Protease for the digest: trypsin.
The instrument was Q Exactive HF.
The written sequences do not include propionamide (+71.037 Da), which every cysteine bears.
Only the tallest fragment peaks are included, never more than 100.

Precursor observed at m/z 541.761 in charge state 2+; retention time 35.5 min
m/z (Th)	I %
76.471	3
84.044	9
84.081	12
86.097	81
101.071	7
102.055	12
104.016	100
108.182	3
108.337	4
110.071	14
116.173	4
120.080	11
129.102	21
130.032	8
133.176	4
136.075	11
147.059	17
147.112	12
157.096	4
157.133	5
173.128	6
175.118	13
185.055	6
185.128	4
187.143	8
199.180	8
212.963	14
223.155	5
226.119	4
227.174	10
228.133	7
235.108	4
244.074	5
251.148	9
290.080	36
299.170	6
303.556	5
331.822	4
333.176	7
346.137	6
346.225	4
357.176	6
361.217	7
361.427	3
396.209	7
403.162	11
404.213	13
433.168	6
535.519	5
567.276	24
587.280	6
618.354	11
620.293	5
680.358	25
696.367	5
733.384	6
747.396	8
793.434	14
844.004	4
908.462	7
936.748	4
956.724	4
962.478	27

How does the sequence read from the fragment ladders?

Precursor record: m/z 541.761 | charge 2+ | neutral mass 1081.507 Da.

y series, reading in from the C-terminus, initial value water plus a proton (19.018):
y1 147.112: +128.094 = K
y(n) 333.176: +186.064 = a mass that would fit W, or A + D, or E + G
y(n) 404.213: +71.037 = A
y(n) 567.276: +163.063 = Y
y(n) 680.358: +113.082 = L/I
y(n) 793.434: +113.076 = L/I
y(n) 908.462: +115.028 = D
Delta (MH+ - last y): 174.05 = C(+71.04)

The b series goes from the N-terminus, and its starting value is a proton (1.007):
b2 290.080: +289.073 = a mass that would fit C(+71.04) + D
b3 403.162: +113.082 = L/I

Reading, N- to C-terminus: CDLLYA{186.064}K (unresolved stretches are given as masses). Leu and Ile weigh the same, so both are written L.

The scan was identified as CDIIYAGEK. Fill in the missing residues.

186.064: GE, 186.064 by calculation
The whole peptide comes to 1081.511 Da, against 1081.507 measured.

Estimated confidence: secure
Fragment assignments:
| m/z | ion |
|---|---|
| 84.044 | Imm-E-H2O |
| 84.081 | Imm-K-NH3 |
| 86.097 | Imm-L/I |
| 102.055 | Imm-E |
| 129.102 | y1-H2O |
| 136.075 | Imm-Y |
| 147.059 | a1 |
| 147.112 | y1 |
| 290.080 | b2 |
| 333.176 | y3 |
| 403.162 | b3 |
| 404.213 | y4 |
| 567.276 | y5 |
| 680.358 | y6 |
| 793.434 | y7 |
| 908.462 | y8 |